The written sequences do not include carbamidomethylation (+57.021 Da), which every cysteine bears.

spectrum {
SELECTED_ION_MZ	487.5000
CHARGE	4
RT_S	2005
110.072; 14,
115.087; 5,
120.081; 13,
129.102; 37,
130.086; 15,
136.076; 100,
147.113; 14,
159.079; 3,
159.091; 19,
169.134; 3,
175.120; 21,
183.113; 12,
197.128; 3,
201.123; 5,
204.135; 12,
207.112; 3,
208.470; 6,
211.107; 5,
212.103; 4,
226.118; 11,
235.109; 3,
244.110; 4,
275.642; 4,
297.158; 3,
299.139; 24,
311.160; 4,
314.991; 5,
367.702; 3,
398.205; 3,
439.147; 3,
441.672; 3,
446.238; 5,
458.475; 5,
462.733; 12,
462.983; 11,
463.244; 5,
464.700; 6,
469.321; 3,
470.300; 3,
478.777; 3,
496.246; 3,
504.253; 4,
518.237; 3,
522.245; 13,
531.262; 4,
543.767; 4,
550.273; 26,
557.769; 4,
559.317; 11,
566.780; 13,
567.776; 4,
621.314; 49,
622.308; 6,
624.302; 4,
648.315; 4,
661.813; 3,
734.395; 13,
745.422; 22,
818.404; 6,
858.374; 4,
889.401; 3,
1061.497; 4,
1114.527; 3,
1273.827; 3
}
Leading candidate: VPQATKAEMDAAIASCKR (confidence 90%)
Modifications: only the fixed ones; Monoisotopic mass: 1945.9714 Da; Error: -0.2 ppm; Share of listed intensity explained: 26%; Backbone bonds with an ion: 8 of 17; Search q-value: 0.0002; Source protein: Methylmalonate-semialdehyde/malonate-semialdehyde dehydrogenase [acylating], mitochondrial (ALDH6A1, Q02252); Measured neutral mass: 1945.971 Da
Ions assigned:
- y1, 175.120
- y3, 463.244
- y4, 550.273
- y4 2+, 275.642
- y5, 621.314
- y5 2+, 311.160
- y6, 734.395
- y6 2+, 367.702
- y12 2+, 661.813
- y17 4+, 462.733
- b2, 197.128
- a2, 169.134
- internal PQA, 297.158
- internal PQAT, 398.205
- y17 4+ isotope, 462.983

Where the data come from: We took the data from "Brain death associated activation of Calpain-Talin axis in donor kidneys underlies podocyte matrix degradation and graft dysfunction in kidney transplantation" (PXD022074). Sample origin: Homo sapiens. The sample: run type: fraction series; material: kidney cortex biopsy, pooled; fraction: gel slice 13. Protease for the digest: trypsin. Spectra from Q Exactive HF.